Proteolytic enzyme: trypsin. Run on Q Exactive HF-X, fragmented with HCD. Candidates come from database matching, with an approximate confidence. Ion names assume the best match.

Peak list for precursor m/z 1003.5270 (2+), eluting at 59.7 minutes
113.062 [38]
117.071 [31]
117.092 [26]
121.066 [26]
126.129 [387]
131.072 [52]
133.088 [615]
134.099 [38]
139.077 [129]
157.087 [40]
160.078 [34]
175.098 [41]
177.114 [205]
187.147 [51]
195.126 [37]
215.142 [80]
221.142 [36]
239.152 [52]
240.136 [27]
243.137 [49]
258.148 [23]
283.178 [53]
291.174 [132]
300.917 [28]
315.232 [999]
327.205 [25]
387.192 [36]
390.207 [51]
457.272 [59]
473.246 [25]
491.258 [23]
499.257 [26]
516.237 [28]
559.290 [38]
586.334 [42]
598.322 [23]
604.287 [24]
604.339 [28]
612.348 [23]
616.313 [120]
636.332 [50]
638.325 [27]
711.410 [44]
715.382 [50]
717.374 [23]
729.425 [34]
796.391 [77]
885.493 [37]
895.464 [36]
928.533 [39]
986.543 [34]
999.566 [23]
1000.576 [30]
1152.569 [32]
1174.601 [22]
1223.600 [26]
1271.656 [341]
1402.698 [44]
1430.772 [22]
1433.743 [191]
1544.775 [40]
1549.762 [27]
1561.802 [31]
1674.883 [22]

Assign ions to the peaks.
y14+ = 1271.656, y3+ = 291.174, y7+ = 616.313, b2+ = 215.142, b4+ = 457.272, a2+ = 187.147, internal IEF = 390.207, y14++ = 636.332, y8+ = 715.382, y15+ = 1402.698, b5-H2O+ = 586.334, y6+ = 559.290, y10+ = 885.493, y11+ = 986.543, b5+ = 604.339, y16+ = 1549.762, internal GIVG = 327.205, b6-H2O+ = 717.374, y13+ = 1174.601

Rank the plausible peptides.
#1 TIIEFMPGMTGIVGPNGSGK: very likely

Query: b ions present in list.
b2, b4 and b5.

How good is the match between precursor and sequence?
Taking 1003.5079 as the calculated m/z, the error equals +19.0 ppm.